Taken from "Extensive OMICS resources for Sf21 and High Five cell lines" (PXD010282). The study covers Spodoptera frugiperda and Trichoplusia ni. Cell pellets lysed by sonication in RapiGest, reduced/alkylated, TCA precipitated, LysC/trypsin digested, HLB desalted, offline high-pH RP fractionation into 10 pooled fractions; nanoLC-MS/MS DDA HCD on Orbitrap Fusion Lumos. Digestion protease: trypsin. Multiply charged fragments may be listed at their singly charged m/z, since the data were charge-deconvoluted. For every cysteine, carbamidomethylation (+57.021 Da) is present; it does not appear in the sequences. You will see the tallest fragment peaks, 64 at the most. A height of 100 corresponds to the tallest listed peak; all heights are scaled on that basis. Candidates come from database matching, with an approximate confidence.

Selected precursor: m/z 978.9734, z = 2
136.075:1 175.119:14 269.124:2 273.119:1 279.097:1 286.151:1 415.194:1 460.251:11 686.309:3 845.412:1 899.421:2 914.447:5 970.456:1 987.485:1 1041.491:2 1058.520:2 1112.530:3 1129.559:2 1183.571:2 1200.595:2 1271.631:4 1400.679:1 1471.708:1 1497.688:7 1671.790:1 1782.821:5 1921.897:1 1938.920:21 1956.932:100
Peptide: EREAAEAAAAAAAAQDAVDR
Confidence: confident
Theoretical neutral mass: 1955.9297 Da; Precursor mass error: +1.3 ppm; Backbone bonds with an ion: 15 of 19; Order not shown by the fragments: A14-D16, A17-D19
Ions assigned:
136.075 1 n/a
175.119 14 y1
269.124 2 b2-NH3
273.119 1 y2-NH3
279.097 1 n/a
286.151 1 b2
415.194 1 b3
460.251 11 y4
686.309 3 b6
845.412 1 y8
899.421 2 b9
914.447 5 y19²⁺
970.456 1 b10
987.485 1 y10
1041.491 2 b11
1058.520 2 y11
1112.530 3 b12
1129.559 2 y12
1183.571 2 b13
1200.595 2 y13
1271.631 4 y14
1400.679 1 y15
1471.708 1 y16
1497.688 7 b16
1671.790 1 y18
1782.821 5 b19
1921.897 1 n/a
1938.920 21 n/a
1956.932 100 prec